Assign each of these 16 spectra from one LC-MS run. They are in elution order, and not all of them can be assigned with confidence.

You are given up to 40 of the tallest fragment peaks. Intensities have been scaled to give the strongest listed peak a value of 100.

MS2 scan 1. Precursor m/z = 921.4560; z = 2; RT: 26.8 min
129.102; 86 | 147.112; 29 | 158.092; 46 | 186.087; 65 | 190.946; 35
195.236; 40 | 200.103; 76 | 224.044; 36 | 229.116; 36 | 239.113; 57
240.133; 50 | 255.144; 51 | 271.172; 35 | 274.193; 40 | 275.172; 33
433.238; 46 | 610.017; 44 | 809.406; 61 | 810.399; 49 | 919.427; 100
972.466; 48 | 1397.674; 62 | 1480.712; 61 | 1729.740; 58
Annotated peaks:
147.11,y1
275.17,y2
433.24,y4
919.43,y8
1397.67,y12
200.10,b3
809.41,b8
129.10,y1-H2O
First choice: AAGMLLDHIGYHEASQK picked at isotope +1 (0.90)
Mods: none
Calculated mass: 1839.8938 Da
Bond coverage: 7 of 16
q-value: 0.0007
Protein match: Dehydrogenase, isocitrate/isopropylmalate family (HMP0721_0767, E6MFI4)
Taxon: Pseudoramibacter alactolyticus
Measured neutral mass: 1840.897 Da (M+1 peak)

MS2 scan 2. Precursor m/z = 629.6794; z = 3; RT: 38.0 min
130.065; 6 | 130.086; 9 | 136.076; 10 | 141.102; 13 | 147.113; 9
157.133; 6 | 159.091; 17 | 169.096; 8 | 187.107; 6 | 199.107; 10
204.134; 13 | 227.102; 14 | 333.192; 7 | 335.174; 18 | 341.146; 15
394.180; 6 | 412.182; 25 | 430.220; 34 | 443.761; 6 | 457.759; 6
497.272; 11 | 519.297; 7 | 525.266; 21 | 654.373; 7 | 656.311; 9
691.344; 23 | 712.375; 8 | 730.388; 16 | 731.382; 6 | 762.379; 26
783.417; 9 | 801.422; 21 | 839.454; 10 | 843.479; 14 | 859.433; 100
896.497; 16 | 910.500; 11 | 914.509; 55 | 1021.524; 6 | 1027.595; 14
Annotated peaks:
147.11,y1
204.13,y2
335.17,y3
519.30,y5
691.34,y7
762.38,y8
859.43,y9
430.22,y9 2+
730.39,b6
843.48,b7
914.51,b8
457.76,b8 2+
1027.60,b9
130.09,y1-NH3
187.11,y2-NH3
712.38,b6-H2O
896.50,b8-H2O
141.10,int. PA-CO
169.10,int. PA
341.15,int. PAGD
412.18,int. PAGDA
525.27,int. PAGDAI
136.08,Imm-Y
First choice: KHYTSILAIPAGDAIMGK picked at isotope +1 (0.99)
Mods: none
Calculated mass: 1885.0132 Da
Bond coverage: 10 of 17
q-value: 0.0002
Protein match: Histidine triad domain protein (HMP0721_0671, E6MF88)
Taxon: Pseudoramibacter alactolyticus
Measured neutral mass: 1886.016 Da (M+1 peak)

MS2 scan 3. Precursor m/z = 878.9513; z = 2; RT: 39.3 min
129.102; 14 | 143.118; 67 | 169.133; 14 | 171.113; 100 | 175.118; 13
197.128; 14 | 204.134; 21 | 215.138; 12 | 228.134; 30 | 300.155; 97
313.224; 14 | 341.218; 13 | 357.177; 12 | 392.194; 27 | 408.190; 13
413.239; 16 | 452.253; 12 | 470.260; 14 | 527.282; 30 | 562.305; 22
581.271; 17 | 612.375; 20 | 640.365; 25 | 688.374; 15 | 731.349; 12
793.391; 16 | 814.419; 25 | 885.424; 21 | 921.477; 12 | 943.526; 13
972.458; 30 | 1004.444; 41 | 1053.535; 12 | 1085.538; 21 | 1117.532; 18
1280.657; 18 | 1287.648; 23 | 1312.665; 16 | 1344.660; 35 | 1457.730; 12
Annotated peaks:
204.13,y2
408.19,y4
731.35,y7
1004.44,y10
1117.53,y11
1344.66,y14
1457.73,y15
171.11,b2
300.16,b3
413.24,b4
470.26,b5
527.28,b6
640.37,b7
129.10,y1-H2O
1053.54,y11-CH4SO
1280.66,y14-CH4SO
452.25,b5-H2O
143.12,a2
612.38,a7
228.13,int. LGG
341.22,int. LGGL
357.18,int. ELGG
First choice: AVELGGLISGEH[Oxidation]GIGM[Oxidation]GK (0.70)
Measured neutral mass: 1755.888 Da

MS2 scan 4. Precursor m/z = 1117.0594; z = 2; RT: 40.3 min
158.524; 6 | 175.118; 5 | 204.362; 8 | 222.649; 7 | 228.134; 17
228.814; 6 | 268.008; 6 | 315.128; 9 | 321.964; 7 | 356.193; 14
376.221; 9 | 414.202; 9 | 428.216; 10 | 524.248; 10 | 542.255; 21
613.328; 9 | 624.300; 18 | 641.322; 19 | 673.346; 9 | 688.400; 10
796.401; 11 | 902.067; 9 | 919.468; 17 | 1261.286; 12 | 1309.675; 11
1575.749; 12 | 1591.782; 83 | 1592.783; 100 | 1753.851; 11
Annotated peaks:
376.22,y3
688.40,y7
919.47,y9
1309.68,y13
1591.78,y16
796.40,y16 2+
228.13,b2
356.19,b4
542.26,b6
641.32,b7
524.25,b6-H2O
624.30,b7-NH3
613.33,a7
315.13,int. GAAD
1592.78,y16 isotope
First choice: NLGAADVPGQGFSVAC[Carbamidomethyl]GAALTQK picked at isotope +1 (0.90)
Mods: carbamidomethylation on C16
Calculated mass: 2231.1005 Da
Bond coverage: 8 of 22
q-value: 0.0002
Protein match: Dehydrogenase E1 component (HMP0721_0060, E6MDH8)
Taxon: Pseudoramibacter alactolyticus
Measured neutral mass: 2232.104 Da (M+1 peak)

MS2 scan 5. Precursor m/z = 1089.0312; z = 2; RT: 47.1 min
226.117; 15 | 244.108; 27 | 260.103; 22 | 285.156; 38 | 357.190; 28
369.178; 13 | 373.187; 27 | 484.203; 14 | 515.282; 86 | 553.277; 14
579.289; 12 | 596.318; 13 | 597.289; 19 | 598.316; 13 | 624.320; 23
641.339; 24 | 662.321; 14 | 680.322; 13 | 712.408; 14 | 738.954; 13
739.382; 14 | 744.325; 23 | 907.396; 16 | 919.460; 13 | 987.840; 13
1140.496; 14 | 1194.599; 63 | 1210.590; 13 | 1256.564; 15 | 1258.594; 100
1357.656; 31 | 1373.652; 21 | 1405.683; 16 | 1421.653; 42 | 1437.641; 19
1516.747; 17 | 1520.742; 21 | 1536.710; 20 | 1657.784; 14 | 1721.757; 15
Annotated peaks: nothing assigned
First choice: unassigned
Measured neutral mass: 2176.048 Da

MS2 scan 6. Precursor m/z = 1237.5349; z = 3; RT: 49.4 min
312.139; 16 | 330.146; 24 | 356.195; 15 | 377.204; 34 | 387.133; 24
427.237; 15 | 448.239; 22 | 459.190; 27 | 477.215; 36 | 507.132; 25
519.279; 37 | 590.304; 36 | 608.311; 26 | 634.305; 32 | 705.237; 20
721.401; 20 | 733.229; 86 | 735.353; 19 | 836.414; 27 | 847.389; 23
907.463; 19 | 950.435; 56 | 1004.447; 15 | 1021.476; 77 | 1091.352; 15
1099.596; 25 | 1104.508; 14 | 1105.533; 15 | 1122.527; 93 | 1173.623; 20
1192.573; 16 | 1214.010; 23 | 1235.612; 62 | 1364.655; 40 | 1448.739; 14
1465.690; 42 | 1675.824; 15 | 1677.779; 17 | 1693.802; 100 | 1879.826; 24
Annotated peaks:
377.20,y3
448.24,y4
519.28,y5
634.31,y6
735.35,y7
950.44,y9
1021.48,y10
1122.53,y11
1235.61,y12
1364.66,y13
1465.69,y14
1693.80,y16
847.39,y16 2+
1879.83,y18
608.31,b5
721.40,b6
836.41,b7
907.46,b8
1004.45,y10-NH3
1104.51,y11-H2O
477.22,b4-H2O
590.30,b5-H2O
312.14,int. PMT-H2O
330.15,int. PMT
387.13,int. PEC[Carbamidomethyl]
459.19,int. EPMT
507.13,int. EC[Carbamidomethyl]C[Carbamidomethyl]G
733.23,int. PEC[Carbamidomethyl]C[Carbamidomethyl]GE
First choice: MVYTLIDADC[Carbamidomethyl]TPEC[Carbamidomethyl]C[Carbamidomethyl]GEPMTELTANTTDAATEK picked at isotope +2 (0.99)
Mods: carbamidomethylation on C10, carbamidomethylation on C14 and carbamidomethylation on C15
Calculated mass: 3707.5657 Da
Bond coverage: 17 of 32
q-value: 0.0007
Protein match: Putative superoxide reductase (HMP0721_1220, E6MGT7)
Taxon: Pseudoramibacter alactolyticus
Measured neutral mass: 3709.583 Da (M+2 peak)

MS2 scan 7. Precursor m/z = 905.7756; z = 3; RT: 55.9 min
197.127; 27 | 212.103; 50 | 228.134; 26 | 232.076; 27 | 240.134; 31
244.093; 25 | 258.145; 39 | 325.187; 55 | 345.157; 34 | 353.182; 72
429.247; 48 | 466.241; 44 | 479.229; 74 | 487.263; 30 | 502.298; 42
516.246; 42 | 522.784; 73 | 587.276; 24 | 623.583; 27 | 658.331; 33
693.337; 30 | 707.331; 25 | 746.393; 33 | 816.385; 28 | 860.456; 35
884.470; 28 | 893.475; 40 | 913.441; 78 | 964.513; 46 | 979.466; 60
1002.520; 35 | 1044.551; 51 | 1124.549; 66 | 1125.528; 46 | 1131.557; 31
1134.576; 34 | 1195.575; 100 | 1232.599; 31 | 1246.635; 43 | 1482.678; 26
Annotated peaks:
502.30,y4
893.48,y7
964.51,y8
1124.55,y9
1195.58,y10
746.39,b7
487.26,b9 2+
1044.55,b10
522.78,b10 2+
1246.64,b12
258.15,y2-NH3
345.16,int. AC[Carbamidomethyl]I
First choice: IPGQHNVLNAMAC[Carbamidomethyl]IAC[Carbamidomethyl]ADYLNIQK picked at isotope +1 (0.90)
Mods: carbamidomethylation on C13 and carbamidomethylation on C16
Calculated mass: 2713.3138 Da
Bond coverage: 9 of 23
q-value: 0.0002
Protein match: UDP-N-acetylmuramate--L-alanine ligase (murC, E6MGN3)
Taxon: Pseudoramibacter alactolyticus
Measured neutral mass: 2714.305 Da (M+1 peak)

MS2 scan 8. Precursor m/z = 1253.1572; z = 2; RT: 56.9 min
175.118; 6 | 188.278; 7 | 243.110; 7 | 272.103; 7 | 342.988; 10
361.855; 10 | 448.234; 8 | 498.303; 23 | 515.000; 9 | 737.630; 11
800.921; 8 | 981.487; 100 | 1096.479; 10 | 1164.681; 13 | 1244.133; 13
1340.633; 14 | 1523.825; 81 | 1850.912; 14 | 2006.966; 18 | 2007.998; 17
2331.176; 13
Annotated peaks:
175.12,y1
448.23,y4
981.49,y9
1340.63,y12
1850.91,y17
498.30,b4
1164.68,b11
1523.83,b14
1244.13,precursor-NH3 2+
First choice: LIRDGVPSIVNPFDGYALEMAAR picked at isotope +1 (0.90)
Mods: none
Calculated mass: 2503.2893 Da
Bond coverage: 6 of 22
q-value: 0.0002
Protein match: Electron transfer flavoprotein small subunit (etfB, E6MI06)
Taxon: Pseudoramibacter alactolyticus
Measured neutral mass: 2504.300 Da (M+1 peak)

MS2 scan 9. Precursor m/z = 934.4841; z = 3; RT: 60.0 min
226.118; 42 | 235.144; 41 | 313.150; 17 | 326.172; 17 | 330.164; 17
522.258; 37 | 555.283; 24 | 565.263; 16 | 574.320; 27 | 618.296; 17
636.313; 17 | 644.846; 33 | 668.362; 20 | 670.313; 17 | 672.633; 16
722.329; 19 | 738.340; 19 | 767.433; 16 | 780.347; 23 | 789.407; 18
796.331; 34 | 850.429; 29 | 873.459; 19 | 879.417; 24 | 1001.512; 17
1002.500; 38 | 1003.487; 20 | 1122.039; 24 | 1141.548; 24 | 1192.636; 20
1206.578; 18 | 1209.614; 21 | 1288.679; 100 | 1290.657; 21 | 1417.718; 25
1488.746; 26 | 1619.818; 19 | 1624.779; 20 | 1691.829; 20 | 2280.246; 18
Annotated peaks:
522.26,y4
722.33,y6
850.43,y7
1288.68,y11
644.85,y11 2+
1417.72,y12
1488.75,y13
1619.82,y14
326.17,b3
313.15,int. PQS
330.16,int. SLE
668.36,int. PQSLEI
First choice: IDPQSLEIITAMAEPEVIKAEPYDK picked at isotope +1 (0.90)
Mods: none
Calculated mass: 2799.4252 Da
Bond coverage: 8 of 24
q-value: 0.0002
Protein match: Glutamine--tRNA ligase (glnS, E6MEZ1)
Taxon: Pseudoramibacter alactolyticus
Measured neutral mass: 2800.430 Da (M+1 peak)

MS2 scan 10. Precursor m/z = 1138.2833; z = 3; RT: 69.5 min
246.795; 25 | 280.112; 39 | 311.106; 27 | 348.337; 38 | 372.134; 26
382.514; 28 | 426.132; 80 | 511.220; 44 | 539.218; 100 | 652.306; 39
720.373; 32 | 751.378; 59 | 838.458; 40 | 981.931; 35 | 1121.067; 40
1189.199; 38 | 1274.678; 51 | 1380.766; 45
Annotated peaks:
1274.68,y26 2+
1380.77,y28 2+
311.11,b2
426.13,b3
539.22,b4
652.31,b5
751.38,b6
511.22,a4
First choice: M[Oxidation]YDIIVIGGGPAGLAAAVEAQKEGVDNILILER picked at isotope +1 (0.60)
Measured neutral mass: 3411.828 Da (M+1 peak)

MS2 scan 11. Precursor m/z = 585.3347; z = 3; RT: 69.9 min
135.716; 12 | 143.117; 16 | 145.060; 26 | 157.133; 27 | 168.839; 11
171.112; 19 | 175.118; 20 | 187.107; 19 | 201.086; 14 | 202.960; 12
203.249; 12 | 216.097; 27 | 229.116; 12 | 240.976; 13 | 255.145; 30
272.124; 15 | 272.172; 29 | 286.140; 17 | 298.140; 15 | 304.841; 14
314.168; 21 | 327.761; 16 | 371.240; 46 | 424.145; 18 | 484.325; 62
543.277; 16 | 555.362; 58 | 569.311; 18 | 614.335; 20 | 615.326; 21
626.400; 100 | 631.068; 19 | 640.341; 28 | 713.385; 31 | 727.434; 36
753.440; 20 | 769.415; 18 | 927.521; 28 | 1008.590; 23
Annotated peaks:
175.12,y1
272.17,y2
371.24,y3
484.33,y4
555.36,y5
626.40,y6
927.52,y9
145.06,b2
216.10,b3
543.28,b6
713.39,b8
255.15,y2-NH3
143.12,int. VA-CO
171.11,int. VA
187.11,int. SV
229.12,int. ID
286.14,int. DVA
First choice: SGAIDVAVIDSVAALVPR picked at isotope +1 (0.99)
Mods: none
Calculated mass: 1751.9781 Da
Bond coverage: 11 of 17
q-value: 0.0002
Protein match: Protein RecA (recA, E6MFG7)
Taxon: Pseudoramibacter alactolyticus
Measured neutral mass: 1752.982 Da (M+1 peak)

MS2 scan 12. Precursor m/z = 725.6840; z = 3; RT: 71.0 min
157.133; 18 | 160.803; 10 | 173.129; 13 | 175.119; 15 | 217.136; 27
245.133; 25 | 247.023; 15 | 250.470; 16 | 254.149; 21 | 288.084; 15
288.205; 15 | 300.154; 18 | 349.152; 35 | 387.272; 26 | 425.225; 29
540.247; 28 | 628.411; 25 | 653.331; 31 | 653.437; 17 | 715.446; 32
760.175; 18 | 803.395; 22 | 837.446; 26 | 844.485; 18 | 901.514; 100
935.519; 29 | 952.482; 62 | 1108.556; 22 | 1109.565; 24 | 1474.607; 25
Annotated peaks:
425.23,y3
540.25,y4
653.33,y5
837.45,y7
952.48,y8
1108.56,y10
254.15,b3-H2O
300.15,int. DAL
349.15,int. YNA
1109.57,y10 isotope
First choice: ASIYNAM[Oxidation]PMAGVDALIDFMK picked at isotope +1 (0.50); ASIYNAMPM[Oxidation]AGVDALIDFMK picked at isotope +1 (0.35)
Too few site-determining ions to place the modification firmly.
Protein match: Phosphoserine aminotransferase (serC, E6MGE5)
Taxon: Pseudoramibacter alactolyticus
Measured neutral mass: 2174.030 Da (M+1 peak)

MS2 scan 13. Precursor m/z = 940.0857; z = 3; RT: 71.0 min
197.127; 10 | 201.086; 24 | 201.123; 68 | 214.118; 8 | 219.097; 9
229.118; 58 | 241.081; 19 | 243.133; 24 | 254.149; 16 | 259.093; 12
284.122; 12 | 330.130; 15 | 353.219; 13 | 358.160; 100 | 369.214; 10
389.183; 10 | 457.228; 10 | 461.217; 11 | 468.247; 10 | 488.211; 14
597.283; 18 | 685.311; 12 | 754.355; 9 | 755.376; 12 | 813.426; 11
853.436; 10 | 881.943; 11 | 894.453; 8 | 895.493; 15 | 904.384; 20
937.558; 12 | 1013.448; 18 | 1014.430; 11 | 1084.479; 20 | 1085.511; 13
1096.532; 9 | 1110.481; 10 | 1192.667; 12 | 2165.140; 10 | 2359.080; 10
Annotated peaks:
219.10,y2
461.22,y4
813.43,y8
229.12,b2
358.16,b3
457.23,b4
853.44,b8
201.09,y2-H2O
330.13,y3-H2O
201.12,a2
197.13,int. VP
241.08,int. EE-H2O
243.13,int. IE
254.15,int. PVG
259.09,int. EE
284.12,int. PAD
353.22,int. PVGV
468.25,int. PADIA
597.28,int. PADIAE
First choice: DIEVPADIAESAEEAMDGC[Carbamidomethyl]PVGVIEEA picked at isotope +2 (0.90)
Mods: carbamidomethylation on C19
Calculated mass: 2815.2416 Da
Bond coverage: 7 of 26
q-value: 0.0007
Protein match: Ferredoxin (HMP0721_0425, E6MEJ2)
Taxon: Pseudoramibacter alactolyticus
Measured neutral mass: 2817.235 Da (M+2 peak)

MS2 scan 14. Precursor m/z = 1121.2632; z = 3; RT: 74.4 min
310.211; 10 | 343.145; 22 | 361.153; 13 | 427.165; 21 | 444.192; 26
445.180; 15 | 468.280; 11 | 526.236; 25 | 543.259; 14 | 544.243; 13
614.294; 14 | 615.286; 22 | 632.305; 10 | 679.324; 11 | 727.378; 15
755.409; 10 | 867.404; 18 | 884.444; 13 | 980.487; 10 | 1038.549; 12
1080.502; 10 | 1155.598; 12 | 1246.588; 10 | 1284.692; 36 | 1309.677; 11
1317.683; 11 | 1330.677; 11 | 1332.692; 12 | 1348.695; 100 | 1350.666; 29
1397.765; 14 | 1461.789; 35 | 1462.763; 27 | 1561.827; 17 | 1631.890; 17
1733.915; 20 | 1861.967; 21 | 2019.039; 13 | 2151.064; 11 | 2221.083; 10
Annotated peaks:
679.32,y5
867.40,y7
980.49,y8
1348.70,y12
1461.79,y13
1631.89,y15
1861.97,y17
361.15,b3
632.31,b6
1284.69,y12-CH4SO
1330.68,y12-H2O
343.15,b3-H2O
444.19,b4-H2O
543.26,b5-H2O
614.29,b6-H2O
727.38,b7-H2O
310.21,int. LPV
468.28,int. PVISA
First choice: C[Carbamidomethyl]SLTVALPVISAMGVETAVIPTAVLSTHTM[Oxidation]FK picked at isotope +1 (0.75); C[Carbamidomethyl]SLTVALPVISAMGVETAVIPTAVLSTH[Oxidation]TMFK picked at isotope +1 (0.10)
Too few site-determining ions to place the modification firmly.
Protein match: pyridoxal kinase (HMP0721_1748, E6MIB3)
Taxon: Pseudoramibacter alactolyticus
Measured neutral mass: 3360.768 Da (M+1 peak)

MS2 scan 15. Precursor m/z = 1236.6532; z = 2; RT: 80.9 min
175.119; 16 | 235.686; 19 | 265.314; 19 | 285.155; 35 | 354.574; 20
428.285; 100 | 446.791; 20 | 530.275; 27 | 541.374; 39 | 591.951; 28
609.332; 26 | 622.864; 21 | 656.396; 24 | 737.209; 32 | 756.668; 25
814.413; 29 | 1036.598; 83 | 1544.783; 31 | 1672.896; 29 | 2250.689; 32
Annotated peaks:
428.29,y4
541.37,y5
656.40,y6
1036.60,y10
1544.78,y14
285.16,b3
814.41,b8
First choice: GVQMLVDAIVDYMPSPVDIPAIK picked at isotope +1 (0.90)
Mods: none
Calculated mass: 2470.2852 Da
Bond coverage: 7 of 22
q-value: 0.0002
Protein match: Elongation factor G (fusA, E6MHN5)
Taxon: Pseudoramibacter alactolyticus
Measured neutral mass: 2471.292 Da (M+1 peak)

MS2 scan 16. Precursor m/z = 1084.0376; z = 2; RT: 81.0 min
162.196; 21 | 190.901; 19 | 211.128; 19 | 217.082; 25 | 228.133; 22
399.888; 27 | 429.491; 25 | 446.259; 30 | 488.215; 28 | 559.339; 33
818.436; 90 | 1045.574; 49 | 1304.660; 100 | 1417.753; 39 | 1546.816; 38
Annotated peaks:
446.26,y4
559.34,y5
818.44,y8
1045.57,y10
1304.66,y12
1417.75,y13
228.13,int. NI
First choice: ASFGEEQLMQNIGAMLDALK picked at isotope +1 (0.90)
Mods: none
Calculated mass: 2165.0497 Da
Bond coverage: 6 of 19
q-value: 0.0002
Protein match: Large ribosomal subunit protein uL1 (rplA, E6MHT0)
Taxon: Pseudoramibacter alactolyticus
Measured neutral mass: 2166.061 Da (M+1 peak)

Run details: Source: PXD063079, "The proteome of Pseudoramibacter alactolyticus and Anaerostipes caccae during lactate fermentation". The study covers Anaerostipes caccae and Pseudoramibacter alactolyticus. The sample: material: cells; time: mid-exponential phase. Proteins were proteolysed with trypsin. Tandem mass spectra were obtained on Q Exactive by means of HCD fragmentation.